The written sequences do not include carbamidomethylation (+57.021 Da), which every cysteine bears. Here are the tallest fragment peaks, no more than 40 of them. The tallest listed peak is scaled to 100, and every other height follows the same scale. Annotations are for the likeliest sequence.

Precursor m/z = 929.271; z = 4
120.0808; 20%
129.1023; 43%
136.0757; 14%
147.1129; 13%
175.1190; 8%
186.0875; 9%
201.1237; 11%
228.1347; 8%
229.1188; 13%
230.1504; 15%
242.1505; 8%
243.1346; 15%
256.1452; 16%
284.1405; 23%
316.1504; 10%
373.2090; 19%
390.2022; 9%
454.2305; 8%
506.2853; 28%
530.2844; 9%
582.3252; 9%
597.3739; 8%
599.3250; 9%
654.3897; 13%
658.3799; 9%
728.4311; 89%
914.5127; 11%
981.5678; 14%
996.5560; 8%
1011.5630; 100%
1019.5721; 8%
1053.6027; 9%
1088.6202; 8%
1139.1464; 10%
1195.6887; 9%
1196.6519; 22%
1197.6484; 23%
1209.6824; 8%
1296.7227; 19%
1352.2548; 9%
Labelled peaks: 147.11 -> y1 +K | 728.43 -> y6 | 914.51 -> y7 +W | 1011.56 -> y8 +P | 506.29 -> y8(2+) | 1196.65 -> y10 +GQ | 996.56 -> y18(2+) | 1088.62 -> y20(2+) +AL | 1209.68 -> y22(2+) +LE | 1019.57 -> y29(3+) | 229.12 -> b2 +LD | 316.15 -> b3 +S | 530.28 -> b5 +LT | 658.38 -> b6 +K | 1197.65 -> b12 | 599.33 -> b12(2+) | 1296.72 -> b13 +V | 1139.15 -> b23(2+) | 1195.69 -> b24(2+) +I | 1352.25 -> b27(2+) +QGQ | 129.10 -> y1-H2O | 201.12 -> a2 | 186.09 -> internal QG | 228.13 -> internal VQ | 230.15 -> internal TK | 242.15 -> internal QL | 243.13 -> internal LE | 256.15 -> internal PW-CO | 284.14 -> internal PW | 454.23 -> internal PEVQ | 582.33 -> internal PEVQK
Candidates:
1. LDSLTKPQGSLGVLEALAKQLGGIQGQPWPEVQKK: fairly confident
PTMs: none; Bond coverage: 15 of 34; Measured neutral mass: 3713.055 Da; Order taken from the database: L1-D2, L4-T5, P7-G12, L14-E15, A16-L17, A18-G23, G26-Q27, P30-K34

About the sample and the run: Enzyme used for proteolysis: trypsin. Measured on Orbitrap Exploris 480 (HCD).